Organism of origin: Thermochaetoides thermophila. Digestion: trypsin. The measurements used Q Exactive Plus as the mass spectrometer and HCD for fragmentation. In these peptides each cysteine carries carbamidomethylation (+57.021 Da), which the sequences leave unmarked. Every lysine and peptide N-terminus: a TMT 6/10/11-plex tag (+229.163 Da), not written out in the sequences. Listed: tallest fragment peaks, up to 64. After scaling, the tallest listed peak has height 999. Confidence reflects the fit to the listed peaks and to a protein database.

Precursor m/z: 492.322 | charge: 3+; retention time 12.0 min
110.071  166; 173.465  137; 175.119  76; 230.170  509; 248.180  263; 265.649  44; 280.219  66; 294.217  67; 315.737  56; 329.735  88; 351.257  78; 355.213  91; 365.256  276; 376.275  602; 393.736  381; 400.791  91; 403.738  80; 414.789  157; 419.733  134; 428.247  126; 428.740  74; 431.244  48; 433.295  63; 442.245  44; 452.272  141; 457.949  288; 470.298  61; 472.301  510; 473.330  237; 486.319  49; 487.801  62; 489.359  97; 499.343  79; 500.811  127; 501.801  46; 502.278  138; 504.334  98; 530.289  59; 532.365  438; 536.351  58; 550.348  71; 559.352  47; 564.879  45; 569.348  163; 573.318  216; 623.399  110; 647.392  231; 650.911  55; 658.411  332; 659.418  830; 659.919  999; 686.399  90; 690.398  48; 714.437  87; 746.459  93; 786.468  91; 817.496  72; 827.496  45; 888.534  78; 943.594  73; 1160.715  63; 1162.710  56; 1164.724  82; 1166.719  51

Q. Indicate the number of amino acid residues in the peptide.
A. 8 residues.

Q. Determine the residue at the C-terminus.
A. The residue is lysine (K).

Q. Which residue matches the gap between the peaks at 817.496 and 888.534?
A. For a gap of 71.038, the match is alanine (A), with residue mass 71.037.

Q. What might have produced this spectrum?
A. KAAVN(+0.98)GVK
Est. probability: 99%
Runners-up: -

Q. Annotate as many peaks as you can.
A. 376.28 y1, 472.30 b5++, 230.17 whole tag, 532.37 y3, 365.26 b3++, 647.39 y4, 414.79 b4++, 500.81 b6++, 746.46 y5, 329.74 b2++, 888.53 y7, 943.59 b5, 817.50 y6, 550.35 b7++, 294.22 b1++, 486.32 precursor-H2O+++

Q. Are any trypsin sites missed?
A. 1: after K1.

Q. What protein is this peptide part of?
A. Putative regulator of chromosome condensation protein (CTHT_0044600, G0S954, Chaetomium thermophilum), residues 88 to 95.

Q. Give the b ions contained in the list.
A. b1, b2, b3, b4, b5, b6 and b7.

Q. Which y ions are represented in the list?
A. y1, y3, y4, y5, y6 and y7.